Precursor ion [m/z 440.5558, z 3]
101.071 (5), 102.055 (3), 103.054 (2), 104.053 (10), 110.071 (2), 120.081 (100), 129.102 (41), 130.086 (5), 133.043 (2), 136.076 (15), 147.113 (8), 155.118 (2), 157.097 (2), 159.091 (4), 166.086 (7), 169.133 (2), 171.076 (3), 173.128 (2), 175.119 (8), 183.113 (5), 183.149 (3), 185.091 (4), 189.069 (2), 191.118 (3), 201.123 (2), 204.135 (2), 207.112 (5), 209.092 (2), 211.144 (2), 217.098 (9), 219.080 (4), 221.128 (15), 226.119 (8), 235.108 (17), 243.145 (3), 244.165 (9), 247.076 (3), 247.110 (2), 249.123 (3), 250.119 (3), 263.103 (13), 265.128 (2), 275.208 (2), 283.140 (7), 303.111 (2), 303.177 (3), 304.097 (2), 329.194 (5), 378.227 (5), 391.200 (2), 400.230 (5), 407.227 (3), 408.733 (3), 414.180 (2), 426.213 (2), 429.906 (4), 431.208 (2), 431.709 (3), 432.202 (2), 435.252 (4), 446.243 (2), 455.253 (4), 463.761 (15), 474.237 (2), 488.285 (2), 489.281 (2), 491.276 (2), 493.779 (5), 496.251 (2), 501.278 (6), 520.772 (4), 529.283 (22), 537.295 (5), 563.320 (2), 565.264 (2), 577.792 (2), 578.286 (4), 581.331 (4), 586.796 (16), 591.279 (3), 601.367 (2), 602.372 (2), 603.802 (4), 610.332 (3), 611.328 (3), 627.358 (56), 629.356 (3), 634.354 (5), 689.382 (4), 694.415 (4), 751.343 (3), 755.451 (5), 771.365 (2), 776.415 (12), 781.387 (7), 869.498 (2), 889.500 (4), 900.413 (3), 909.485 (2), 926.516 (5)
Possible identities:
1. FDMGNKPNLQR, probability 99%
Calculated monoisotopic mass: 1318.6452 Da
Matched intensity: 51%
Order not shown by the fragments: P7-L9
Explained peaks:
175.119: y1 +R
303.177: y2 +Q
627.358: y5 +PNL
755.451: y6 +K
378.227: y6²⁺
869.498: y7 +N
435.252: y7²⁺
926.516: y8 +G
463.761: y8²⁺
529.283: y9²⁺ +M
586.796: y10²⁺ +D
263.103: b2 +FD
610.332: y5-NH3
909.485: y8-NH3
455.253: y8-NH3²⁺
520.772: y9-NH3²⁺
577.792: y10-H2O²⁺
578.286: y10-NH3²⁺
235.108: a2
189.069: int. MG
219.080: int. DM-CO
243.145: int. NK
247.076: int. DM
303.111: int. MGN
304.097: int. DMG
431.208: int. MGNK
101.071: imm Q
104.053: imm M
120.081: imm F

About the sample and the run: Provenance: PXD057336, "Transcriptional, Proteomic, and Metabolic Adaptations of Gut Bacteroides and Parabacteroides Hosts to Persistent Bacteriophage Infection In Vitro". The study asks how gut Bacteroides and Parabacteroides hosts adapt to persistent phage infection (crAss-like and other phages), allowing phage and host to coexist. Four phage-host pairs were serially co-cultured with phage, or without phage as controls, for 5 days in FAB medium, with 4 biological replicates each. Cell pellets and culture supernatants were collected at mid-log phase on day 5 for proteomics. Proteins were cut into peptides with trypsin. How were the spectra acquired? On Orbitrap Exploris 480, using HCD.